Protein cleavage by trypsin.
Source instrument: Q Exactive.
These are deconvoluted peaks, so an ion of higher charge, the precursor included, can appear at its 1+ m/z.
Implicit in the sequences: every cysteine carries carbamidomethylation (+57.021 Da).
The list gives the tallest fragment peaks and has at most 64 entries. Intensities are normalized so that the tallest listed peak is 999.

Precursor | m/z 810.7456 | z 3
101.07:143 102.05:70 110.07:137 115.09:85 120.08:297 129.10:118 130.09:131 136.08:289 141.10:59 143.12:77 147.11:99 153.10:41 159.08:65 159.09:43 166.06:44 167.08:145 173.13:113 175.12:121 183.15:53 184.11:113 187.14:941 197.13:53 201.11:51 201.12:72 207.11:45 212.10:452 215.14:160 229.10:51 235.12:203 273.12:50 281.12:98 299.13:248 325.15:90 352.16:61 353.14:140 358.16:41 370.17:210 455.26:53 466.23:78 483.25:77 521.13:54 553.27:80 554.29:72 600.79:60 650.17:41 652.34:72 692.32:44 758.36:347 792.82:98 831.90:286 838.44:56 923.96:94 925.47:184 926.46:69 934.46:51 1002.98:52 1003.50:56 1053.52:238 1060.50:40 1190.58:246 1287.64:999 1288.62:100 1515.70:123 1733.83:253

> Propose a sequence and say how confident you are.
TIPNSALAFPMPHQSSVVQYSR
Probability correct: 99%

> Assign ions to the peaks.
y1+ 175.12, y4+ 553.27, y5+ 652.34, y7+ 838.44, y8+ 925.47, y9+ 1053.52, y10+ 1190.58, y11+ 1287.64, y13+ 1515.70, y13++ 758.36, y14++ 831.90, y15+ 1733.83, y16++ 923.96, y18++ 1002.98, b2+ 215.14, b19++ 1003.50, b2-H2O+ 197.13, a2+ 187.14, int SA 159.08, int PN-CO 184.11, int PM-CO 201.11, int PN 212.10, int PM 229.10, int PH 235.12, int NSA 273.12, int PNS-H2O 281.12, int PNS 299.13, int PNSA 370.17, int PNSAL 483.25, int PNSALA 554.29, imm(Q) 101.07, imm(H) 110.07, imm(F) 120.08, imm(Y) 136.08